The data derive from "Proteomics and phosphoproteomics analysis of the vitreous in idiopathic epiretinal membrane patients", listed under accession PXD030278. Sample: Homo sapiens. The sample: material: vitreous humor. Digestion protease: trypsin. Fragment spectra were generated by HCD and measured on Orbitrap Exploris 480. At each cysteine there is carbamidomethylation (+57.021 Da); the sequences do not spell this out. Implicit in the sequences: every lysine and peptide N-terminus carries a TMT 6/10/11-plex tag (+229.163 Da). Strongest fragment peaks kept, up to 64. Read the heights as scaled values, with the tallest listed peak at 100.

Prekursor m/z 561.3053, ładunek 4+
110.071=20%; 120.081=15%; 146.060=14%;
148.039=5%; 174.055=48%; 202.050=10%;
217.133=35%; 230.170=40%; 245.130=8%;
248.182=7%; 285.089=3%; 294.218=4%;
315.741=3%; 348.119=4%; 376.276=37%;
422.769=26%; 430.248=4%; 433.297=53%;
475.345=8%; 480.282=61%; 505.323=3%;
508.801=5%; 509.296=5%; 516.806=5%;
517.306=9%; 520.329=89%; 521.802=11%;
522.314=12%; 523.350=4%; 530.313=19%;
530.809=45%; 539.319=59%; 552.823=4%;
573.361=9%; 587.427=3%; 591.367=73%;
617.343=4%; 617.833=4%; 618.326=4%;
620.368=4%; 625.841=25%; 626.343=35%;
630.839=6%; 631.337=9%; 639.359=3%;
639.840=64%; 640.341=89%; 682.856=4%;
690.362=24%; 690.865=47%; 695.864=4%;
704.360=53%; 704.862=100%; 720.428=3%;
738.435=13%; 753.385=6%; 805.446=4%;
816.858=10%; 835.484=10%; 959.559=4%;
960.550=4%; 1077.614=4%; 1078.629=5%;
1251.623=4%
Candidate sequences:
- KAADDTW(diox)EPFASGK [90%]
Mods: dioxidation on W7; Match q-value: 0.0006; Source protein: Transthyretin (TTR, P02766); Protein positions: 55-68; Species: Homo sapiens; Observed mass: 2241.192 Da
Matched peaks:
110.071=20% = unknown; 120.081=15% = Imm-F; 146.060=14% = unknown;
148.039=5% = unknown; 174.055=48% = unknown; 202.050=10% = unknown;
217.133=35% = internal PF-CO; 230.170=40% = cleaved tag; 245.130=8% = internal PF;
248.182=7% = unknown; 285.089=3% = unknown; 294.218=4% = b1(2+);
315.741=3% = unknown; 348.119=4% = internal W(diox)E; 376.276=37% = y1;
422.769=26% = b4(2+); 430.248=4% = unknown; 433.297=53% = y2;
475.345=8% = unknown; 480.282=61% = b5(2+); 505.323=3% = unknown;
508.801=5% = unknown; 509.296=5% = unknown; 516.806=5% = unknown;
517.306=9% = unknown; 520.329=89% = y3; 521.802=11% = b6-H2O(2+);
522.314=12% = unknown; 523.350=4% = unknown; 530.313=19% = unknown;
530.809=45% = b6(2+); 539.319=59% = unknown; 552.823=4% = unknown;
573.361=9% = y4-H2O; 587.427=3% = b1; 591.367=73% = y4;
617.343=4% = unknown; 617.833=4% = unknown; 618.326=4% = unknown;
620.368=4% = unknown; 625.841=25% = unknown; 626.343=35% = unknown;
630.839=6% = b7-H2O(2+); 631.337=9% = unknown; 639.359=3% = unknown;
639.840=64% = b7(2+); 640.341=89% = b7(2+) iso1; 682.856=4% = unknown;
690.362=24% = unknown; 690.865=47% = unknown; 695.864=4% = unknown;
704.360=53% = b8(2+); 704.862=100% = unknown; 720.428=3% = y5-H2O;
738.435=13% = y5; 753.385=6% = unknown; 805.446=4% = unknown;
816.858=10% = unknown; 835.484=10% = y6; 959.559=4% = b5;
960.550=4% = unknown; 1077.614=4% = unknown; 1078.629=5% = unknown;
1251.623=4% = unknown